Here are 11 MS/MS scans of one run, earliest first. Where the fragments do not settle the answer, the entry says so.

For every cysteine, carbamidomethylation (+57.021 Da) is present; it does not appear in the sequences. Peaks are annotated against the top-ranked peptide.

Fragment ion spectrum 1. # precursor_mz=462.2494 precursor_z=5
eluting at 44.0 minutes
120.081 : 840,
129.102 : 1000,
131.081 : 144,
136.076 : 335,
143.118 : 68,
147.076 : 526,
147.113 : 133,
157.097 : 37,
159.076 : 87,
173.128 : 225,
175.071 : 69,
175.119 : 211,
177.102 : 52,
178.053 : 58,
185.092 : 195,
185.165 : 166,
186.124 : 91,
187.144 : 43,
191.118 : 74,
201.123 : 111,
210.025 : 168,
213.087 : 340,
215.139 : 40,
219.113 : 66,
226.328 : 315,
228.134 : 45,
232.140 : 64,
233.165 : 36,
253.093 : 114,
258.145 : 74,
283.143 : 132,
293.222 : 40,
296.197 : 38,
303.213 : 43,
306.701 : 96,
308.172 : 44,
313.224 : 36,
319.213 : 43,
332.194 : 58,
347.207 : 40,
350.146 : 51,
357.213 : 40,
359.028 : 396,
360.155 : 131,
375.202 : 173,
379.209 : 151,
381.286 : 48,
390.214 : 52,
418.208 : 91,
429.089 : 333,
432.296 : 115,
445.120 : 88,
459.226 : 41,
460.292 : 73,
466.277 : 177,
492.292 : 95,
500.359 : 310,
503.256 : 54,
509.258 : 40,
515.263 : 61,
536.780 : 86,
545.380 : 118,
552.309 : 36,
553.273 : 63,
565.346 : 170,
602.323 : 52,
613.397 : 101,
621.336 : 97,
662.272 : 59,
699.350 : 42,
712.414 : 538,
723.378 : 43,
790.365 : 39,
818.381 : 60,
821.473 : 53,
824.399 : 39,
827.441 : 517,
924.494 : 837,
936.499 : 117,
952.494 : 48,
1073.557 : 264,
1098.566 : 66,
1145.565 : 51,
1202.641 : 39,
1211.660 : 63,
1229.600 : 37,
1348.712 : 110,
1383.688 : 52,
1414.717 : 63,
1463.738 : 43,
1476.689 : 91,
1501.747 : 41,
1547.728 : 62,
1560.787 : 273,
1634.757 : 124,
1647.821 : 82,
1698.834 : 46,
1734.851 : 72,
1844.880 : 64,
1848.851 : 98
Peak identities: no ion series assigned
Possible sequences: unassigned

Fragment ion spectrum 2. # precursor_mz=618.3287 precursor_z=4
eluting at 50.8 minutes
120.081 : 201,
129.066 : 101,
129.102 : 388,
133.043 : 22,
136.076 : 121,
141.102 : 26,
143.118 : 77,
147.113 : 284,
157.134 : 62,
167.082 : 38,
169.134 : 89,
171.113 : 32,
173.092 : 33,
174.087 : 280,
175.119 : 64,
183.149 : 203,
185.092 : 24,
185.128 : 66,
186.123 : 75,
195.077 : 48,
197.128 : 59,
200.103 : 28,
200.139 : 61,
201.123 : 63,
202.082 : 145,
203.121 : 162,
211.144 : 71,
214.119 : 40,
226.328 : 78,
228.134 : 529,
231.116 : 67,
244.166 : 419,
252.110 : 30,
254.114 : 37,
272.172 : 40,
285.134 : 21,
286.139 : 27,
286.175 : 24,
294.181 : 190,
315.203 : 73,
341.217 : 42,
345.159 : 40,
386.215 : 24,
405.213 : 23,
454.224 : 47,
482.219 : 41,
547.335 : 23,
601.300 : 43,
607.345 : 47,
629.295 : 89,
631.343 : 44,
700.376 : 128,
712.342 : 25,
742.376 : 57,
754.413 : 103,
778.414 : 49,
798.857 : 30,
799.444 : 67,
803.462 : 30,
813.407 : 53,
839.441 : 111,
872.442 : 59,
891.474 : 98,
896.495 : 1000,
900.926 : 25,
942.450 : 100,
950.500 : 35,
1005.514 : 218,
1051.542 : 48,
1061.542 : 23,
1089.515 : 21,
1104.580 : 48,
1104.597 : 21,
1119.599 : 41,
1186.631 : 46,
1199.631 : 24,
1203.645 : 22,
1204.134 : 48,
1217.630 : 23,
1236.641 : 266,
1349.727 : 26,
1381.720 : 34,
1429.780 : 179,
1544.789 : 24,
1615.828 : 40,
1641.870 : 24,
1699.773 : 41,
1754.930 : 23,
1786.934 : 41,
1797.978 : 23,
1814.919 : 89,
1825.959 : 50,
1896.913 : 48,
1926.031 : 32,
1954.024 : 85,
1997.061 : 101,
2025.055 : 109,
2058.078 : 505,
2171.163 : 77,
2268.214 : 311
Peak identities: no ion series assigned
Possible sequences: not identified
Seems to contain ions of: MVNHFIAEFK (2+), giving 147.11 -> y1, 231.12 -> b2, 294.18 -> y2, 345.16 -> b3, 482.22 -> b4, 607.35 -> y5, 754.41 -> y6, 813.41 -> b7, 891.47 -> y7, 942.45 -> b8, 1005.51 -> y8, 1089.52 -> b9, 1104.58 -> y9

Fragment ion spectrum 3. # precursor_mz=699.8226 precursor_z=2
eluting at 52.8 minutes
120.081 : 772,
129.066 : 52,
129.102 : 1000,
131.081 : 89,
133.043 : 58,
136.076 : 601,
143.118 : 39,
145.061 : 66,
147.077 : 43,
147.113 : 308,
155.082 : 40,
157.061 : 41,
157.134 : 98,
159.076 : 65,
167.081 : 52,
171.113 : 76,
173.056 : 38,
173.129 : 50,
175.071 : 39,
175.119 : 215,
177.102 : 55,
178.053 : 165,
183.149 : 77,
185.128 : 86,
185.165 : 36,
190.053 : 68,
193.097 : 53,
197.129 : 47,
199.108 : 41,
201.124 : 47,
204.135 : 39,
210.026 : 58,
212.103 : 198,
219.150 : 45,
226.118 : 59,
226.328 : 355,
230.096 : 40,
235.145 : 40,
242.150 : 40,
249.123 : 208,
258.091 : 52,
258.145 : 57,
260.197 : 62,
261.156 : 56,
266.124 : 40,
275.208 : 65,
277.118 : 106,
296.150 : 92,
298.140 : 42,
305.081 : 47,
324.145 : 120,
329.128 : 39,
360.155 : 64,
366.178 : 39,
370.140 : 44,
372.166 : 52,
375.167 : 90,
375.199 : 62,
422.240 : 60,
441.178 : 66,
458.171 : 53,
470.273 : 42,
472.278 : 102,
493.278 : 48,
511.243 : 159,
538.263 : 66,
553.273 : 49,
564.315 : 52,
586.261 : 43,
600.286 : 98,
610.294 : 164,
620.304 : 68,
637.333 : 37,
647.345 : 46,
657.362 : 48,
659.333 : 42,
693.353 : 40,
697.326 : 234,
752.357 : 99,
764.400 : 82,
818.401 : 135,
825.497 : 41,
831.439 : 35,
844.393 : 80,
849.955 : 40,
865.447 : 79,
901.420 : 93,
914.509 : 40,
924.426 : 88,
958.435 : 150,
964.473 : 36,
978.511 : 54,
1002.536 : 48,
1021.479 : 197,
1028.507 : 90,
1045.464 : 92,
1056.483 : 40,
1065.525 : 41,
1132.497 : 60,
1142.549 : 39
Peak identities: no ion series assigned
Possible sequences: not identified

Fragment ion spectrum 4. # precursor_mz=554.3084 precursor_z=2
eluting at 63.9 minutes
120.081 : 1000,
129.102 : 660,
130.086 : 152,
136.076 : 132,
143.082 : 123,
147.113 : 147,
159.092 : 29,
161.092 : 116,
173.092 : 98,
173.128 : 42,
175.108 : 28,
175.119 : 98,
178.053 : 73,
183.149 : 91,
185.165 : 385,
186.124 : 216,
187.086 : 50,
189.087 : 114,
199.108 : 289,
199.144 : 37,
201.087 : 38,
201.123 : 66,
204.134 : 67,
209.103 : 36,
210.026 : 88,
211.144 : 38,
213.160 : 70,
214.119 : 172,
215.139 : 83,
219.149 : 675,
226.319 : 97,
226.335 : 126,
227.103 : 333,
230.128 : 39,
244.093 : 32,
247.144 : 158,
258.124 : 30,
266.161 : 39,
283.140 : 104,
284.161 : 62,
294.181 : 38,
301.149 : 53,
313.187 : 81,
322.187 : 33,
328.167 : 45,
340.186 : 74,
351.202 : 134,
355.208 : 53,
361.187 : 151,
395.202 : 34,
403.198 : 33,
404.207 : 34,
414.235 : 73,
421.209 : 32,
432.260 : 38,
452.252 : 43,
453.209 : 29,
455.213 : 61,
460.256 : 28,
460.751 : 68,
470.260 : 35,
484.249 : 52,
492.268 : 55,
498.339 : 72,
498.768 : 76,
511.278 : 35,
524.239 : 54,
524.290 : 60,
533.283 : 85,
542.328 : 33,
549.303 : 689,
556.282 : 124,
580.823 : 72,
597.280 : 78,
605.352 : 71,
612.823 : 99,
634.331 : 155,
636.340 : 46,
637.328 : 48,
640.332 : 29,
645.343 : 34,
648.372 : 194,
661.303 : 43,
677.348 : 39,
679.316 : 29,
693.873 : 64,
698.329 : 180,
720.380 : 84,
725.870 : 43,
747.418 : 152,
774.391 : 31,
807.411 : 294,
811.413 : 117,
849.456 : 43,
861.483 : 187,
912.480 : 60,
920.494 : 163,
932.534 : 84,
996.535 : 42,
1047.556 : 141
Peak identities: 120.08 -> Imm-F, 129.10 -> y1-H2O, 130.09 -> y1-NH3, 147.11 -> y1, 186.12 -> y2-H2O, 204.13 -> y2, 219.15 -> a2, 247.14 -> b2, 313.19 -> int VNV, 351.20 -> y3, 361.19 -> b3, 403.20 -> int PTFG, 432.26 -> a4, 452.25 -> y4, 460.26 -> b4, 549.30 -> y5, 648.37 -> y6, 861.48 -> y8
Possible sequences:
1. FVNVVPTFGK, fairly confident
Modified residues: none
Calculated monoisotopic mass: 1106.6124 Da
Intensity explained: 41%

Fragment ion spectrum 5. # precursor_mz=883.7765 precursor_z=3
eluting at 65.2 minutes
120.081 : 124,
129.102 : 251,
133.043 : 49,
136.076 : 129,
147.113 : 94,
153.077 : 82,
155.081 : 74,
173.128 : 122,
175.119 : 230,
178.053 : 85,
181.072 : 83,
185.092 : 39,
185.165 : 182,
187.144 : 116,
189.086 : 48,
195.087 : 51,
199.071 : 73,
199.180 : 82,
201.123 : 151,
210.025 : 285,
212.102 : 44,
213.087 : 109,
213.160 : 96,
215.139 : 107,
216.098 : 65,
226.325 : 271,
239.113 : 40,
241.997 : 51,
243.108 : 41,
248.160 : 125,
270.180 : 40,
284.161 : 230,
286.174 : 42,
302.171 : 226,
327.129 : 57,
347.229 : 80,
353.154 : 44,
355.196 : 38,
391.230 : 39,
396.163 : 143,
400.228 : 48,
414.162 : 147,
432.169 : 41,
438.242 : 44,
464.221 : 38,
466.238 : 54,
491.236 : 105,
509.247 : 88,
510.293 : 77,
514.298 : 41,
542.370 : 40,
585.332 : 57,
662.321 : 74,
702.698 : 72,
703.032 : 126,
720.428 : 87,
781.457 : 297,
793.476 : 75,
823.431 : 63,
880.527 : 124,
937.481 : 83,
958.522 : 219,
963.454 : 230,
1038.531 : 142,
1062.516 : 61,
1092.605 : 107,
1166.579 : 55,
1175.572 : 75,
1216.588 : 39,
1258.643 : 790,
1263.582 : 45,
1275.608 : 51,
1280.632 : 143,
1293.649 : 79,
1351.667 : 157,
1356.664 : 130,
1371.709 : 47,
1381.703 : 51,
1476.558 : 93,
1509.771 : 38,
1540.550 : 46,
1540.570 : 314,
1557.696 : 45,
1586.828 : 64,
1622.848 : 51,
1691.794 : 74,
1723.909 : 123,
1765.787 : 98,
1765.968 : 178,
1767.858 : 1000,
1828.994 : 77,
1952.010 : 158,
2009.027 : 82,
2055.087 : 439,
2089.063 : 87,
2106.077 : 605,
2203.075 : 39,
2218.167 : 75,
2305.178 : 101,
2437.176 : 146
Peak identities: 136.08 -> Imm-Y, 175.12 -> y1, 189.09 -> a2, 199.07 -> b2-H2O, 284.16 -> int VPS, 327.13 -> b3-H2O, 391.23 -> y7²⁺, 414.16 -> b4-H2O, 432.17 -> b4, 514.30 -> y4, 585.33 -> y5, 662.32 -> b12-H2O²⁺, 781.46 -> y7, 880.53 -> y8, 1092.61 -> y10, 1258.64 -> y23-H2O²⁺, 1828.99 -> y17, 2055.09 -> y19, 2218.17 -> y20, 2305.18 -> y21
Possible sequences:
1. DTQSYPEARPVPSEPDVPVAPLER, fairly confident
Modified residues: none
Calculated monoisotopic mass: 2648.3082 Da
Intensity explained: 26%
Taxon: Rattus norvegicus

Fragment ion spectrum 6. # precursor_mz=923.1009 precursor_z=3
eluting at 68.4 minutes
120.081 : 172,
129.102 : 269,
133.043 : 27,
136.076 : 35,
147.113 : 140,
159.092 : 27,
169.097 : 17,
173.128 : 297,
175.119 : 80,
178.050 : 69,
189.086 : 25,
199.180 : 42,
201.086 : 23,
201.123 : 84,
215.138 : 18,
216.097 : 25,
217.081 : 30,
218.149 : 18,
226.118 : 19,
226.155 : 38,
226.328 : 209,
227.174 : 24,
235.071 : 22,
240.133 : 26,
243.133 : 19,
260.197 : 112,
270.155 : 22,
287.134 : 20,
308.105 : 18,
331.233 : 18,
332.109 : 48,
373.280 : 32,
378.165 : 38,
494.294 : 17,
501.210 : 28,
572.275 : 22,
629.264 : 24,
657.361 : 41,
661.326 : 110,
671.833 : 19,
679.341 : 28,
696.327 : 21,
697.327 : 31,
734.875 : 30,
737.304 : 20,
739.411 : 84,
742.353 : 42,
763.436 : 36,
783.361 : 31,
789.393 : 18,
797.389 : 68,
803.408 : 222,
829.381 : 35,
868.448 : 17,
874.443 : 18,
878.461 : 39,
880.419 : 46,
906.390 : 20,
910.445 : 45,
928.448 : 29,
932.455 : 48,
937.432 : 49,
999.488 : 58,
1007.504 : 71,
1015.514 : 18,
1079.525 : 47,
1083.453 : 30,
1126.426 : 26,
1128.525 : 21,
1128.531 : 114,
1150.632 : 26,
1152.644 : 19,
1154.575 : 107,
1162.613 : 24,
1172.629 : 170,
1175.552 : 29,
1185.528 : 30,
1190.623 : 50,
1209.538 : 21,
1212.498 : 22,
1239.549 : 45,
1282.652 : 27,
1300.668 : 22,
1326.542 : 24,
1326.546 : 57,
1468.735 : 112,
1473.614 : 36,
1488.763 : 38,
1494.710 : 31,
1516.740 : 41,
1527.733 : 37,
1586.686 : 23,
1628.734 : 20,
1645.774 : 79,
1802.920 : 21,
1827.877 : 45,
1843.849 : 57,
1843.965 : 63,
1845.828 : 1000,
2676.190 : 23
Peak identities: no ion series assigned
Possible sequences: unidentified

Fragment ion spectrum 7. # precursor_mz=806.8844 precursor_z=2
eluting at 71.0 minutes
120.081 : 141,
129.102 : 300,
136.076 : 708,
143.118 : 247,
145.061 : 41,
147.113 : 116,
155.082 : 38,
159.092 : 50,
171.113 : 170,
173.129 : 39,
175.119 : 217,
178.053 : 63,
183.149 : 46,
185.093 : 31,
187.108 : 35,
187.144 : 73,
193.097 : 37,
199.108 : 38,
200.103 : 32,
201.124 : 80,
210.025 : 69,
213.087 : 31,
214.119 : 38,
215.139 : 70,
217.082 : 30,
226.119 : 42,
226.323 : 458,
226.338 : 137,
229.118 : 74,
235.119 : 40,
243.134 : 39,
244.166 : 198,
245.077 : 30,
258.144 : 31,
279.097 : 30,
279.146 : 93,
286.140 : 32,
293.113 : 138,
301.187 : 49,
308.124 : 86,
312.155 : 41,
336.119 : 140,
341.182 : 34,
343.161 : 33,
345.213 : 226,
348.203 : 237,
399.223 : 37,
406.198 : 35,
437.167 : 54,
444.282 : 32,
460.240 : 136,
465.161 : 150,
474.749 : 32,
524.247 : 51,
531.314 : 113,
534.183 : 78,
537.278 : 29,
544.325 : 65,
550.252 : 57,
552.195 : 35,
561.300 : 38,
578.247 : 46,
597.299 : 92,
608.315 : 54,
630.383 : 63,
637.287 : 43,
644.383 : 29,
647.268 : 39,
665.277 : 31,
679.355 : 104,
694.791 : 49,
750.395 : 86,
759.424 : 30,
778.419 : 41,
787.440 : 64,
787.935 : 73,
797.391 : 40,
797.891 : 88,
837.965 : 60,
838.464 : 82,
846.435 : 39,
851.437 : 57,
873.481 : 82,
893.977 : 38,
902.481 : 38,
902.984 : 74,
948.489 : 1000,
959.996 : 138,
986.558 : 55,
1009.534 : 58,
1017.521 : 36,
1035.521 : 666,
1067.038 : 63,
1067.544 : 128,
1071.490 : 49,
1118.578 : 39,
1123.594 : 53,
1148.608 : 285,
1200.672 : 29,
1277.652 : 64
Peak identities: no ion series assigned
Possible sequences: not identified

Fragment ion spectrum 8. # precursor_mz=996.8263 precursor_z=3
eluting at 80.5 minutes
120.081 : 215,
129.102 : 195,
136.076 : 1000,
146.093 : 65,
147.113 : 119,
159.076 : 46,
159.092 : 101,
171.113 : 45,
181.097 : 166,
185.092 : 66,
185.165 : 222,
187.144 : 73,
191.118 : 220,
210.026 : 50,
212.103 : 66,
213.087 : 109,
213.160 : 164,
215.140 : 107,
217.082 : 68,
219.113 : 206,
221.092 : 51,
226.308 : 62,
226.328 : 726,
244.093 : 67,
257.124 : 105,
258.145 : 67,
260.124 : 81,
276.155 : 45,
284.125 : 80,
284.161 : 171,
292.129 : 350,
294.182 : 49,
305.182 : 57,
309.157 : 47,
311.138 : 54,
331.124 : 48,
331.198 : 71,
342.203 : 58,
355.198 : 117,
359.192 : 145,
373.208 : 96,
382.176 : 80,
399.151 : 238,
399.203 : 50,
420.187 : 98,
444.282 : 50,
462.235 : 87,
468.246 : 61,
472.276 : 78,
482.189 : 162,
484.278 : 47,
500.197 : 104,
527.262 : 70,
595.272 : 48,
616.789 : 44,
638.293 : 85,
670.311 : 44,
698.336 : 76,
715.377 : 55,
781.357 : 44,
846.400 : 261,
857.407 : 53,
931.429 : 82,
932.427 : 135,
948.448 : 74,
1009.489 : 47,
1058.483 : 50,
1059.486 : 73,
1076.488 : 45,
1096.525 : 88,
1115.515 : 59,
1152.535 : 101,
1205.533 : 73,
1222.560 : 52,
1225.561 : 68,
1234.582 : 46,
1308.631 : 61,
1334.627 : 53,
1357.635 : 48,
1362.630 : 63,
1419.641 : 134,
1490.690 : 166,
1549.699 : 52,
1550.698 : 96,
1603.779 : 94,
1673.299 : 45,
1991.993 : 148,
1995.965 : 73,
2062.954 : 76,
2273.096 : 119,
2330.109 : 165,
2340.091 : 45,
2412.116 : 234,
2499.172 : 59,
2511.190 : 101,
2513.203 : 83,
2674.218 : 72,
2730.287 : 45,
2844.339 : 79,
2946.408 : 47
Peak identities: no ion series assigned
Possible sequences: no peptide assigned
Seems to contain ions of: AFYQQPDADTIGYVASEEAFVKESKEETPGTEWEK (4+), giving 147.11 -> y1, 219.11 -> b2, 276.16 -> y2, 382.18 -> b3, 462.24 -> y3, 638.29 -> b5, 846.40 -> y7, 1076.49 -> y9, 1205.53 -> y10, 1549.70 -> y13, 2340.09 -> y20, 2730.29 -> y24

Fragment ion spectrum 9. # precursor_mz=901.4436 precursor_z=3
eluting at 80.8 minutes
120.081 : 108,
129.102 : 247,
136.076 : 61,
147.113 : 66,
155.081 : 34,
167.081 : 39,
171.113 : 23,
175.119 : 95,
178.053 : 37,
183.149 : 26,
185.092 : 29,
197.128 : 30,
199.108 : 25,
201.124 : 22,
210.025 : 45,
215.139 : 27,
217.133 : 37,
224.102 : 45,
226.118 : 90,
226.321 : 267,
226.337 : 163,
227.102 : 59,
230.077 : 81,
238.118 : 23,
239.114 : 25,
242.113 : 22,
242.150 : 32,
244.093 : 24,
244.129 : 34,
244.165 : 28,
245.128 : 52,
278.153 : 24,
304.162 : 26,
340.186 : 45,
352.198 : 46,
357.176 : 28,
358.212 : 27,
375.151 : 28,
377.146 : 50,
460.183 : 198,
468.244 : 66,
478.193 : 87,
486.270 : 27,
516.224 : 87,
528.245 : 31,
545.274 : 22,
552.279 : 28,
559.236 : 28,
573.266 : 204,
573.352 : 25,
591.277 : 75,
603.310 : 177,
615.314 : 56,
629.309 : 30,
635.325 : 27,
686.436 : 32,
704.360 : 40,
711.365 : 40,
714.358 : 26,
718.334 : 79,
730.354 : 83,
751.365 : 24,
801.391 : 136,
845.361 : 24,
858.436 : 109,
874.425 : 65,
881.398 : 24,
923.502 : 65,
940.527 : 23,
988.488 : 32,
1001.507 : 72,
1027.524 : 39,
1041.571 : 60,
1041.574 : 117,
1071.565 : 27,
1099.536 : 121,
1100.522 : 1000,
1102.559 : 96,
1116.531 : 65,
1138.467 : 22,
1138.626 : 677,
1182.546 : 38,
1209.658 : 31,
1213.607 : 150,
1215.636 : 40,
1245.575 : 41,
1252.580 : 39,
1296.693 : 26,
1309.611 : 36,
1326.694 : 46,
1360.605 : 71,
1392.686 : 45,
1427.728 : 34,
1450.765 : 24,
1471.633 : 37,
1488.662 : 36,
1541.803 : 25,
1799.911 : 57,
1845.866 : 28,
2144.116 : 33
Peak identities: no ion series assigned
Possible sequences: none found

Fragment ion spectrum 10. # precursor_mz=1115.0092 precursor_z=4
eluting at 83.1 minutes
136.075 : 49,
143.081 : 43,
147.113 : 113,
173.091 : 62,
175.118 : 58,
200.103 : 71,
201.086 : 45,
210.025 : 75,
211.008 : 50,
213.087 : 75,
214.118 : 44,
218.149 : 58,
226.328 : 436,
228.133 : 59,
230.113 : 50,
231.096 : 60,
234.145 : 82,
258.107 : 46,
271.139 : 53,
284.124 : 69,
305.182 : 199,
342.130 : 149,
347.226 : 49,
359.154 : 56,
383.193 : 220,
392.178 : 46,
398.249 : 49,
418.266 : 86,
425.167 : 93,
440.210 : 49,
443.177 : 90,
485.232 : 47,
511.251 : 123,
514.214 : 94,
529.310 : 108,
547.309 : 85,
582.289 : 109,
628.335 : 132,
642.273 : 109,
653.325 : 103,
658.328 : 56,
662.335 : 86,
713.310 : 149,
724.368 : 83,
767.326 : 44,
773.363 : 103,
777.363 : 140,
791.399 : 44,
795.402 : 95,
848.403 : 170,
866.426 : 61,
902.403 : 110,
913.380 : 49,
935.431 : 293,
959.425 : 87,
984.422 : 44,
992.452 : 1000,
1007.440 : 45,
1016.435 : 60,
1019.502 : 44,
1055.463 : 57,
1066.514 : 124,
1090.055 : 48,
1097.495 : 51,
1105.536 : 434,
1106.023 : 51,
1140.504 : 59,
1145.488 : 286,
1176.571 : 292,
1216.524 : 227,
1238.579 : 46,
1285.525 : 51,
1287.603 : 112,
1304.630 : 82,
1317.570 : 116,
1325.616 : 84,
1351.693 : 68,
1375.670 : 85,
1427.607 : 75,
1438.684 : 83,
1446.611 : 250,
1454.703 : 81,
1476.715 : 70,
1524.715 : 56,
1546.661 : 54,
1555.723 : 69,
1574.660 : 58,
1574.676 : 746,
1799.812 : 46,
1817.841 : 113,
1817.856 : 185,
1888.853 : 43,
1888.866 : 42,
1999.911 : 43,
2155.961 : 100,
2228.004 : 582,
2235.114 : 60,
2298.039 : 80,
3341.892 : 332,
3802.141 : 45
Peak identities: no ion series assigned
Possible sequences: unassigned

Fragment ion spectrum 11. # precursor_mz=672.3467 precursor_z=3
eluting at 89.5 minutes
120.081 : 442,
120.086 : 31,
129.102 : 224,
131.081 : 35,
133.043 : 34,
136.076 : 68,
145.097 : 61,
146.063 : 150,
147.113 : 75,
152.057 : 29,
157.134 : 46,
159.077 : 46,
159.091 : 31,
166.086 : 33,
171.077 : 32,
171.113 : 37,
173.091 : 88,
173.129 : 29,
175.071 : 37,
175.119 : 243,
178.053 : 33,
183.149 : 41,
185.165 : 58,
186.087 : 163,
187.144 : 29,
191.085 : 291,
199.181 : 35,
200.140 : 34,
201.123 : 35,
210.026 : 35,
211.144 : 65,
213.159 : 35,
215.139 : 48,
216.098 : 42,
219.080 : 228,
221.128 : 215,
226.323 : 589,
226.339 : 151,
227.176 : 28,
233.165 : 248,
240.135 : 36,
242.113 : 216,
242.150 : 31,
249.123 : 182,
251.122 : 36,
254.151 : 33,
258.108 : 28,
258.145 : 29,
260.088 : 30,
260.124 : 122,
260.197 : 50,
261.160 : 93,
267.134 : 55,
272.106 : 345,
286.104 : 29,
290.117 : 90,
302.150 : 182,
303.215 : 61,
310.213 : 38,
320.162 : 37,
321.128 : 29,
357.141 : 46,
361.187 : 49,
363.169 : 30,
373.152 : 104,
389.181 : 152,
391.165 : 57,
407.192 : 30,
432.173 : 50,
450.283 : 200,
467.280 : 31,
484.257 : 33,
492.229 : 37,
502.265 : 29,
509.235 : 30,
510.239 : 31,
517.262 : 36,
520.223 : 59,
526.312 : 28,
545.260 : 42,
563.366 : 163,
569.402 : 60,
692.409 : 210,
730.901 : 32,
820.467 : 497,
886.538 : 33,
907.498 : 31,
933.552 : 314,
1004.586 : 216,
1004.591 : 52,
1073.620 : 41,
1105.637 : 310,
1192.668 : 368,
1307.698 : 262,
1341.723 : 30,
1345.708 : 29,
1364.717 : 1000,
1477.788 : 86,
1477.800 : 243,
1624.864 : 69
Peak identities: no ion series assigned
Possible sequences: unassigned

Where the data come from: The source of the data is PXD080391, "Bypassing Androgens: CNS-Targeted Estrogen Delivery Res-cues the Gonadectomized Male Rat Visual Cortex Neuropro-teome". This sample is of Rattus norvegicus origin. Visual cortex homogenized in 8 M urea, reduced, alkylated, trypsin digested, C18 cleanup; nanoLC on PepMap Neo C18 with Orbitrap Exploris 480, positive mode, DDA (90 min gradient) and DIA (60 min, variable 8 m/z windows). Experimental condition: strain: Brown Norway; material: visual cortex. The digest was prepared with trypsin. Instrument | Orbitrap Exploris 480.